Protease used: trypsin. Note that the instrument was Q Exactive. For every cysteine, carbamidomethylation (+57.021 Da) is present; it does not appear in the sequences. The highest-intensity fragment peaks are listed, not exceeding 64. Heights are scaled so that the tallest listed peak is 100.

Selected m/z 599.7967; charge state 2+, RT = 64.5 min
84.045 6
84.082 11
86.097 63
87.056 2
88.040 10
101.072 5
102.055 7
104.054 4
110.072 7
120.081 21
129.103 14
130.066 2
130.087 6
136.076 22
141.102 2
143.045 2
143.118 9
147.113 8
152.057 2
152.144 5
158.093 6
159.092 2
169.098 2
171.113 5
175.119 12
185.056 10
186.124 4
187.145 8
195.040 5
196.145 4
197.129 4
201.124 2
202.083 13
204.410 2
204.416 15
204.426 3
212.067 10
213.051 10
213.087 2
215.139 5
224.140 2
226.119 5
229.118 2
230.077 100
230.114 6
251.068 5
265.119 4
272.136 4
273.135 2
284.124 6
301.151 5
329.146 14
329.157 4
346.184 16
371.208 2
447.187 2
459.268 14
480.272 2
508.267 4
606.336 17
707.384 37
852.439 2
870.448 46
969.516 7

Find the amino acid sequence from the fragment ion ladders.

Precursor (2+) at m/z 599.7967: neutral mass 1197.579 Da.

Reading the y ions from the C-terminus, with water plus a proton (19.018) as the start:
y1 175.119: +156.101 = R
y3 346.184: +171.065 = a gap consistent with G + N
y4 459.268: +113.084 = L/I
y5 606.336: +147.068 = F
y6 707.384: +101.048 = T
y7 870.448: +163.064 = Y
y8 969.516: +99.068 = V
Intact peptide (MH+) less the final y ion: 229.07 = a gap consistent with D + N

Series: b; read from: N-terminus; start: a proton (1.007):
b2 230.077: +229.070 = a gap consistent with D + N
b3 329.146: +99.069 = V

Together the steps give <gap 229.070>VYTFL<gap 171.065>R, with each open stretch written as its mass. Read L as L or I.

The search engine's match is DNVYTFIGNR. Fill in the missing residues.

229.070: DN, 229.070 by calculation
171.065: GN, 171.064 by calculation
Total: 1197.578 Da calculated, 1197.579 Da from the precursor.

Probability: 0.99
Ion assignments: 86.097 imm. L/I | 87.056 imm. N | 88.040 a_1 | 120.081 imm. F | 136.076 imm. Y | 143.118 int. IG-28 | 158.093 y_1-17 | 171.113 int. IG | 175.119 y_1 | 202.083 a_2 | 212.067 b_2-18 | 213.051 b_2-17 | 230.077 b_2 | 265.119 int. YT | 272.136 y_2-17 | 301.151 a_3 | 329.146 b_3 | 329.157 y_3-17 | 346.184 y_3 | 459.268 y_4 | 606.336 y_5 | 707.384 y_6 | 852.439 y_7-18 | 870.448 y_7 | 969.516 y_8